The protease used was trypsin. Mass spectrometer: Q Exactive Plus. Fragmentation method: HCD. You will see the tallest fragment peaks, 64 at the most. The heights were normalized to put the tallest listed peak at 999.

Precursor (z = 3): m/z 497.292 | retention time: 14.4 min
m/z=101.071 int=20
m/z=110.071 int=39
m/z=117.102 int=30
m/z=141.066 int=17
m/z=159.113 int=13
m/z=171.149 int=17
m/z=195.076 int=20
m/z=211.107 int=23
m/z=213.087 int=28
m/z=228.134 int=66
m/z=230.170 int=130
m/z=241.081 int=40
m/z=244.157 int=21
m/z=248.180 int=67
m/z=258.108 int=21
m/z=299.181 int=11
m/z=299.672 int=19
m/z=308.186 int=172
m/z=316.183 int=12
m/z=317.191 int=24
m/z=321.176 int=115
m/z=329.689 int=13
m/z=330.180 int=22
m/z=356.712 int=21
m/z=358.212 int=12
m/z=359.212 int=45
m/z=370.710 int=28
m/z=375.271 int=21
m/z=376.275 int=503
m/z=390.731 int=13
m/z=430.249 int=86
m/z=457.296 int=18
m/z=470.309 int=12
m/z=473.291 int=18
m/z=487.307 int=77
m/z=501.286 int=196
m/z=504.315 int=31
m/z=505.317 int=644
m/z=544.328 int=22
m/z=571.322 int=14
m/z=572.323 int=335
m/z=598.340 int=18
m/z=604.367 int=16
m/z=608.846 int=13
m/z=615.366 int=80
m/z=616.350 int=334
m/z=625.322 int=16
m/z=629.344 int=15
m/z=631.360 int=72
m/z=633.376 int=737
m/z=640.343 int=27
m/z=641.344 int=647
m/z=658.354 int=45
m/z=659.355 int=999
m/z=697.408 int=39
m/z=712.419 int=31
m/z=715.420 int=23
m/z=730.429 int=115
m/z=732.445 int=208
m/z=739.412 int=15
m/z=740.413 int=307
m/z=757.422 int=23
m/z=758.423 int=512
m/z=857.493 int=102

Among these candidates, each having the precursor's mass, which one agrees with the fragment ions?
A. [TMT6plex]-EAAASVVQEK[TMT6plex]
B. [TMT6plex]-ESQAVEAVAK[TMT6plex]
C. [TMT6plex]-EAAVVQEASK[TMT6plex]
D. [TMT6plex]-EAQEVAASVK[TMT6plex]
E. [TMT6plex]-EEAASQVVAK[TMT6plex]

A.

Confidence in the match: 99%
Fragment ions: 659.355 is b5, 633.376 is y3, 641.344 is b5-H2O, 505.317 is y2, 758.423 is b6, 376.275 is y1, 572.323 is b4, 616.350 is y3-NH3, 740.413 is b6-H2O, 732.445 is y4, 501.286 is b3, 308.186 is y3-H2O^2+, 230.170 is tag ion, 730.429 is a6, 857.493 is b7, 430.249 is b2, 615.366 is y3-H2O, 487.307 is y2-H2O, 631.360 is a5, 228.134 is int. VQ, 359.212 is b1, 317.191 is y3^2+, 715.420 is y4-NH3, 544.328 is a4, 244.157 is y2-H2O^2+, 258.108 is int. QE, 101.071 is Imm-Q, 473.291 is a3, 358.212 is y4-NH3^2+